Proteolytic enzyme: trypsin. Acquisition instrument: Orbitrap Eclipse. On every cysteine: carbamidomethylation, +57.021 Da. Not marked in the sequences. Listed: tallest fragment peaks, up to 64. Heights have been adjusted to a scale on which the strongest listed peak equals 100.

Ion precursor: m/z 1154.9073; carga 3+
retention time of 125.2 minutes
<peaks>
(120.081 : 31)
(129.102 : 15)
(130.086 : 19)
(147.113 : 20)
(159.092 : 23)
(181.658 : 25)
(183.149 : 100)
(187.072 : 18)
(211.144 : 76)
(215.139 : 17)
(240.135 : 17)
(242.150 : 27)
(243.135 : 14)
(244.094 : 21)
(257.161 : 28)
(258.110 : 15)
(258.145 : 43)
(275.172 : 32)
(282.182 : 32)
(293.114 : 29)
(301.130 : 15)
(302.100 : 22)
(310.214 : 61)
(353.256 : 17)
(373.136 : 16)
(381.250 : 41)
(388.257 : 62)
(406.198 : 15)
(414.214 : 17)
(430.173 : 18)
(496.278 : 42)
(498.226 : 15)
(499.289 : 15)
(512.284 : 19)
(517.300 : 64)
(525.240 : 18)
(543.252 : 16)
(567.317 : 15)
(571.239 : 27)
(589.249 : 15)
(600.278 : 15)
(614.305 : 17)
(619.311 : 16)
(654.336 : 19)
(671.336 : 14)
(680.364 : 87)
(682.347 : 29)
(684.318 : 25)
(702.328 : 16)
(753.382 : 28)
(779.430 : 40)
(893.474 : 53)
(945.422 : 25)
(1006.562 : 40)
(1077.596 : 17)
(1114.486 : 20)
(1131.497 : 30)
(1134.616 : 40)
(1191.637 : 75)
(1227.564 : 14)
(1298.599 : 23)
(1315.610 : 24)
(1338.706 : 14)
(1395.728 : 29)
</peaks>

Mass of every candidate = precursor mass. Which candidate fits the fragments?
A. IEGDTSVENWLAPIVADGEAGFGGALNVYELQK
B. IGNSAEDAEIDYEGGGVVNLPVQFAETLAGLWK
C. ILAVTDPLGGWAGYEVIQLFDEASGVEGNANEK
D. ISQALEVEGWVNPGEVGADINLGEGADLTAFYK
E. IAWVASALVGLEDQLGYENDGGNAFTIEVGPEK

Candidate A. Matched fragment ions of the b and y series: 18 for A, 1 for B, 1 for C, 1 for D and 1 for E.

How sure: high
Peaks accounted for:
183.149 → int PI-CO
680.364 → y5
211.144 → int PI
1191.637 → y11
517.300 → y4
388.257 → y3
310.214 → int PIV
893.474 → y7
258.145 → y2-NH3
496.278 → int PIVAD
381.250 → int APIV
779.430 → y6
1006.562 → y8
1134.616 → y10
275.172 → y2
282.182 → int LAP
120.081 → immonium F
1131.497 → b10
1395.728 → y13
293.114 → int YE
257.161 → y2-H2O
242.150 → int LQ
684.318 → b7-H2O
945.422 → b9
1315.610 → b12
159.092 → immonium W
1298.599 → b12-NH3
302.100 → int EGD
244.094 → int EN
147.113 → y1
130.086 → y1-NH3
430.173 → int ENW
187.072 → int EG
215.139 → a2
1077.596 → y9
414.214 → int NWL
373.136 → int ADGE
702.328 → b7
129.102 → y1-H2O
301.130 → int NW
499.289 → y4-H2O
258.110 → int GEA
406.198 → int YEL
1338.706 → y12
1227.564 → b11-NH3
243.135 → b2